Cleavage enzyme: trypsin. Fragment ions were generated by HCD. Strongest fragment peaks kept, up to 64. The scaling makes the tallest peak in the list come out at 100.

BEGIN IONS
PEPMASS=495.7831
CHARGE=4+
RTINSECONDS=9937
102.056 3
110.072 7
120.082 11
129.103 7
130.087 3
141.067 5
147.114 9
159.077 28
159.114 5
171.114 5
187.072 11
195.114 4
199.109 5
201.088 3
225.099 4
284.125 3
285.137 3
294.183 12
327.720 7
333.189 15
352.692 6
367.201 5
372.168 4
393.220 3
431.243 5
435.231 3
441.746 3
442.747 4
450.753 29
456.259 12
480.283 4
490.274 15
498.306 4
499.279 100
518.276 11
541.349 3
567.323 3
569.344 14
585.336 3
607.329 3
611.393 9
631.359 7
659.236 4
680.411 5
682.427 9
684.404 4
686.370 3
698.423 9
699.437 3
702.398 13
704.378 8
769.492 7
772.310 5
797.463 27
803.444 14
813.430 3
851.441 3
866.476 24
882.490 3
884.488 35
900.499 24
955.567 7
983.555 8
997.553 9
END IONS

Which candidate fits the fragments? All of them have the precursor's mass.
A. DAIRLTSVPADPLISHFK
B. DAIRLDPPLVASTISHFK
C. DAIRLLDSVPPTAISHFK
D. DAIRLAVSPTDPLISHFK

Result: C, DAIRLLDSVPPTAISHFK. b and y ions matched in the spectrum: 8 for A, 8 for B, 20 for C and 8 for D.

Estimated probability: 99%
Assigned peaks: 147.11 is y1, 294.18 is y2, 431.24 is y3, 518.28 is y4, 631.36 is y5, 702.40 is y6, 803.44 is y7, 900.50 is y8, 450.75 is y8 2+, 997.55 is y9, 499.28 is y9 2+, 333.19 is y9 3+, 187.07 is b2, 456.26 is b4, 569.34 is b5, 682.43 is b6, 797.46 is b7, 884.49 is b8, 442.75 is b8 2+, 983.56 is b9, 129.10 is y1-H2O, 130.09 is y1-NH3, 393.22 is y7-H2O 2+, 882.49 is y8-H2O, 441.75 is y8-H2O 2+, 490.27 is y9-H2O 2+, 866.48 is b8-H2O, 159.08 is a2, 541.35 is a5, 955.57 is a9, 171.11 is PT-CO internal, 195.11 is PP internal, 199.11 is PT internal, 225.10 is SH internal, 285.14 is HF internal, 367.20 is PPTA internal, 372.17 is SHF internal, 480.28 is PPTAI internal, 498.31 is RLLD internal, 110.07 is imm(H), 120.08 is imm(F)